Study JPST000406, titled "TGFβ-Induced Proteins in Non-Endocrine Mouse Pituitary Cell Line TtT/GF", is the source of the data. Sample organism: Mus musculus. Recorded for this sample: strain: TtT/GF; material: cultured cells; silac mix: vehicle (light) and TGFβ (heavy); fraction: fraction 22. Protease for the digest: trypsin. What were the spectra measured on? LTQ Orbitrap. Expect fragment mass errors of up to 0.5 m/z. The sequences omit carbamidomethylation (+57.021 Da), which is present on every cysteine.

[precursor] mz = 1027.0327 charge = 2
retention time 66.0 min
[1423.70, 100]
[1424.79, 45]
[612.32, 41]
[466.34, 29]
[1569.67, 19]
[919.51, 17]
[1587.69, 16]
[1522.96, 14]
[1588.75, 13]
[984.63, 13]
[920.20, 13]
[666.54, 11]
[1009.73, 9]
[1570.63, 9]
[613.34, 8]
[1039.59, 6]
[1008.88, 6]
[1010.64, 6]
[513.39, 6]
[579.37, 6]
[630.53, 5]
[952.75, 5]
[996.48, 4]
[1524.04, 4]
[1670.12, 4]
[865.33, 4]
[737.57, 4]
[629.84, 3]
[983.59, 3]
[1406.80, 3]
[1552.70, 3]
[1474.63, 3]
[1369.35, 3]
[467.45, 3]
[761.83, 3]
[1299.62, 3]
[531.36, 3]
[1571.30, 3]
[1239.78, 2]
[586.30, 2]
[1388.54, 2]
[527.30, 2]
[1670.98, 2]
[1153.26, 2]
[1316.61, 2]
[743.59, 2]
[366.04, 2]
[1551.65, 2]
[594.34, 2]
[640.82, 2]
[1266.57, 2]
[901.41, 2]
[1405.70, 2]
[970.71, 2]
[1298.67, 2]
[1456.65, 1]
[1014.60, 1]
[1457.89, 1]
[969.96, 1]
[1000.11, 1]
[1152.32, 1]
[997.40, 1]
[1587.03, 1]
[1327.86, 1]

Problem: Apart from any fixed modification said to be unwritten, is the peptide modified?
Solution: Affirmative: a heavy SILAC label on R21.

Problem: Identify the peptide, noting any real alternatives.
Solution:
#1 GGTPAFVPSSLSSQASLPTSR(+6.02) | secure

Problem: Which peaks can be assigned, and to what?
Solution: y(4) = 466.34, y(5) = 579.37, y(6) = 666.54, y(7) = 737.57, y(9) = 952.75, y(10) = 1039.59, y(12) = 1239.78, y(14) = 1423.70, y(15) = 1522.96, y(16) = 1670.12, y(18)++ = 919.51, b(6) = 531.36, b(7) = 630.53, b(11) = 1014.60, b(14) = 1316.61, b(16) = 1474.63, b(17) = 1587.69, y(14)-NH3 = 1406.80, b(6)-H2O = 513.39, b(7)-H2O = 612.32, b(11)-H2O = 996.48, b(14)-NH3 = 1299.62, b(17)-H2O = 1569.67, y(4) M+1 = 467.45, b(7)-H2O M+1 = 613.34, b(11)-H2O M+1 = 997.40, y(14) M+1 = 1424.79, y(15) M+1 = 1524.04, b(17)-H2O M+1 = 1570.63, b(17) M+1 = 1588.75, y(16) M+1 = 1670.98

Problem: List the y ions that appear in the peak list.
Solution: y4, y5, y6, y7, y9, y10, y12, y14, y15, y16 and y18.